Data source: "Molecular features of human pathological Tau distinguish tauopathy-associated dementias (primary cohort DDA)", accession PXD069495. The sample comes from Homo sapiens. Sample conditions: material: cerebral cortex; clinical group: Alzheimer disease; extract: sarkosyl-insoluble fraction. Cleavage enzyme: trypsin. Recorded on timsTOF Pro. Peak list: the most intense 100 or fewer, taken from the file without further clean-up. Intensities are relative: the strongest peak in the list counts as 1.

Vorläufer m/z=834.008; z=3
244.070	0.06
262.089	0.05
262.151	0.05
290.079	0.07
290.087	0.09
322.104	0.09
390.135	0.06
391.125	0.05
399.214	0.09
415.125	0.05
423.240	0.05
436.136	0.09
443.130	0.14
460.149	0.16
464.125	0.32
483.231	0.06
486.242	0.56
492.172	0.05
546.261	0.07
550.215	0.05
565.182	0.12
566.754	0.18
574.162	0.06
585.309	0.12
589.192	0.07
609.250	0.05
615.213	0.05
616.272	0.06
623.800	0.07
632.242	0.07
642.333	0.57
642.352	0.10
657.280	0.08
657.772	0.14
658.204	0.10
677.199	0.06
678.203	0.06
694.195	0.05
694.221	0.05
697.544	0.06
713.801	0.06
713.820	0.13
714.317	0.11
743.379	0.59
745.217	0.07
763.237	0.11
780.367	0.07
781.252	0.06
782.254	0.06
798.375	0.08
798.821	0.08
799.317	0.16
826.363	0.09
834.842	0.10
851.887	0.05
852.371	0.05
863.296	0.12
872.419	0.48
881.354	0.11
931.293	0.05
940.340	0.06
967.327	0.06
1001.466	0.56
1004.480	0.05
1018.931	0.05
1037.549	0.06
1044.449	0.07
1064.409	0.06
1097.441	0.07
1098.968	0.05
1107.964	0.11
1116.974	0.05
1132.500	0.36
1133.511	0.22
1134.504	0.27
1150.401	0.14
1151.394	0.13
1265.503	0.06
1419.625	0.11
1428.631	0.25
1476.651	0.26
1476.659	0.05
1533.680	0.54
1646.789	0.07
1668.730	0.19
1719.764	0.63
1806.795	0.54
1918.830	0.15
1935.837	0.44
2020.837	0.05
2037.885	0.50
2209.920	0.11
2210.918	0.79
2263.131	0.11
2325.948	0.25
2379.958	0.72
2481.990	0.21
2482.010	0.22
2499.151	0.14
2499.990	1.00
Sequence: C[+71.0371]DC[+71.0371]TESWGGC[+71.0371]IMEETGVSHSR, 99%
Modifications: propionamide on C1, propionamide on C3 and propionamide on C10
Calculated monoisotopic mass: 2498.9923 Da
Bonds covered: 18 of 20
Source protein: Disintegrin and metalloproteinase domain-containing protein 23 (ADAM23, O75077)
Location: 450-470
Organism: Homo sapiens
Residues whose order the peaks leave open: C10-I11, S20-R21
What each peak is: 262.09 = a2, 262.15 = y2, 290.08 = b2, 390.14 = internal MEE, 391.13 = internal DC[+71.0371]T, 399.21 = y3, 436.14 = a3, 464.13 = b3, 486.24 = y4, 492.17 = internal C[+71.0371]TES, 565.18 = b4, 566.75 = y10^2, 585.31 = y5, 642.33 = y6, 694.22 = b5, 743.38 = y7, 763.24 = b6-18, 781.25 = b6, 872.42 = y8, 967.33 = b7, 1001.47 = y9, 1018.93 = y18^2, 1097.44 = y19-17^2, 1132.50 = y10, 1133.51 = y10 isotope, 1419.63 = y12, 1476.66 = y13, 1533.68 = y14, 1719.76 = y15, 1806.80 = y16, 1918.83 = y17-17, 1935.84 = y17, 2210.92 = y19, 2325.95 = y20, 2499.99 = p